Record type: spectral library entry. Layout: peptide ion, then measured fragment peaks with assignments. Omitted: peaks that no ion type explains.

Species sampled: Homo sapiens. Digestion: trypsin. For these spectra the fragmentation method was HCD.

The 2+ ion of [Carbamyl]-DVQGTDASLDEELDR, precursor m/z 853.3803
101.071=47 immonium Q
175.119=78 y1
228.134=33 int(VQ)
258.109=60 b2
374.120=15 int(DEE)
386.202=14 y3-NH3
403.235=20 y3
443.190=16 b4
532.272=19 y4
661.315=66 y5
776.341=64 y6
889.426=36 y7
976.458=100 y8
1047.493=89 y9
1162.514=54 y10
1263.578=19 y11
1302.578=17 y12-H2O
1320.594=74 y12
Assignment confidence: near certain